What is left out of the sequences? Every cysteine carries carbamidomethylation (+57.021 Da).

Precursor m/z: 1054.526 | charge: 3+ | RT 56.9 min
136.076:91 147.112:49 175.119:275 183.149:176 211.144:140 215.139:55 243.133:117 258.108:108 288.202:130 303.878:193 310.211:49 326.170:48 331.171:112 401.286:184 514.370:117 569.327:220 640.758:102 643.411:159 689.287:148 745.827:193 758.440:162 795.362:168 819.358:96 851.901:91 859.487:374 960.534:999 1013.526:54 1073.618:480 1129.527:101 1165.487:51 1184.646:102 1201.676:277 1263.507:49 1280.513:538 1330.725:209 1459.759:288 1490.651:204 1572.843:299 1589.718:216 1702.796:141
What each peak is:
y1 175.12
y2 288.20
y3 401.29
y4 514.37
y5 643.41
y6 758.44
y7 859.49
y8 960.53
y9 1073.62
y10 1201.68
y11 1330.73
y12 1459.76
y13 1572.84
b3 331.17
b7 819.36
b9 1165.49
b10 1280.51
b10^2 640.76
b11^2 689.29
b12 1490.65
b12^2 745.83
b13 1589.72
b13^2 795.36
b14 1702.80
b14^2 851.90
y10-17 1184.65
PL-28 internal 183.15
PL internal 211.14
LT internal 215.14
LE internal 243.13
EQ internal 258.11
PLV internal 310.21
DPL internal 326.17
Sequence: SSRPEFDW(diox)QDPLVLEEQLTTDEILIR
P(correct): 0.85
Formula: C139H217N35O49
Theoretical neutral mass: 3160.5564 Da
Share of listed intensity explained: 90%
Backbone bonds with an ion: 19 of 25
Observed mass: 3160.556 Da
Stretches of unproven order: S1-R3, P4-D7, W8-Q9

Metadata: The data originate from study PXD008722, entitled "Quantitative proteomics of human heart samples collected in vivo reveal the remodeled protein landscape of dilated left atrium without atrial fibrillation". The sample under study is from Homo sapiens. Experimental condition: material: right atrium biopsy; clinical group: mitral valve regurgitation; fraction: 12. The digest was prepared with trypsin. Precursors were fragmented using HCD; instrument: Q Exactive.